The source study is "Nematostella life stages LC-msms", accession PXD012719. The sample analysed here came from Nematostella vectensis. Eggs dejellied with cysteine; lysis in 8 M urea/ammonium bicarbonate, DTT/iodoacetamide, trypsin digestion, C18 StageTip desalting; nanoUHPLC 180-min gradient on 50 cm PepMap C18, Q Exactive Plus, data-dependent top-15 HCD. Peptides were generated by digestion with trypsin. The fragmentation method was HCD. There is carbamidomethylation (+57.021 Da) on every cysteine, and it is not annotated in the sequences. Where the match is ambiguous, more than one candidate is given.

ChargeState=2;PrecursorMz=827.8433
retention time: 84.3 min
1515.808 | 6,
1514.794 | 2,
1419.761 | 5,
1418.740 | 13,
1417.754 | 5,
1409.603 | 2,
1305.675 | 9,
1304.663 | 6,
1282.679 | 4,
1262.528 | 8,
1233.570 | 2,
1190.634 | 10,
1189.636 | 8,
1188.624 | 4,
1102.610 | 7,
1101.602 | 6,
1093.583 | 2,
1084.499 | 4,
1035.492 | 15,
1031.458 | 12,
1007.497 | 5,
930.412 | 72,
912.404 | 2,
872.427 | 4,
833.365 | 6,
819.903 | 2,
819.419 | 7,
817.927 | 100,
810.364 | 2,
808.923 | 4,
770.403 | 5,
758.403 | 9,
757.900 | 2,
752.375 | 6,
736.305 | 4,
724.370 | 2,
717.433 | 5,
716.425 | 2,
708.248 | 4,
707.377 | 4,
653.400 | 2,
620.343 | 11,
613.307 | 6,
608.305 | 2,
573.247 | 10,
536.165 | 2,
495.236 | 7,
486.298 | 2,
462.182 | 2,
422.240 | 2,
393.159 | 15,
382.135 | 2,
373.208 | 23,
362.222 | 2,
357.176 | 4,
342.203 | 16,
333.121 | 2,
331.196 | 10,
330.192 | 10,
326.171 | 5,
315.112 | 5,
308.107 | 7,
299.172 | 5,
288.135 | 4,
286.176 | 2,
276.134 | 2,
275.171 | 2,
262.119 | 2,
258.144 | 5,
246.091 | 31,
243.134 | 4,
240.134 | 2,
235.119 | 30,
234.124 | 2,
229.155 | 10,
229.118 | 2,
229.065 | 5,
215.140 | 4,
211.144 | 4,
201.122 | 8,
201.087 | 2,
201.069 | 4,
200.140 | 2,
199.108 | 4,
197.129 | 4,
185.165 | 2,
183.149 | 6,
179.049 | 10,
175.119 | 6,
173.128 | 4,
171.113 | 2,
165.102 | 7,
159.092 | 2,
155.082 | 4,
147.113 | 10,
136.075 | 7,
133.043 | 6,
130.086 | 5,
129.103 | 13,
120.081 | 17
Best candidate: MNFCATPPYHGSLC (99%)
Molecular formula: C71H103N19O21S3 | Bonds covered: 8 of 13 | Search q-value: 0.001 | Source protein: Sorbitol dehydrogenase (NEMVEDRAFT_v1g193535, A7SU04) | Termini: one end was not made by the enzyme | Order not fixed by the main ion series: M1-N2, C4-A5, H10-L13
Peak annotations:
* 120.081 = F immonium
* 133.043 = C(cam) immonium
* 136.075 = Y immonium
* 179.049 = y1
* 229.065 = b2-17
* 240.134 = int. GSL-18
* 246.091 = b2
* 258.144 = int. GSL
* 315.112 = int. CAT-18
* 333.121 = int. CAT
* 393.159 = b3
* 495.236 = int. PPYH
* 536.165 = b4-17
* 573.247 = y5
* 708.248 = b6-17
* 736.305 = y6
* 833.365 = y7
* 912.404 = y8-18
* 930.412 = y8
* 1031.458 = y9
* 1084.499 = y10-18
* 1262.528 = y11
* 1409.603 = y12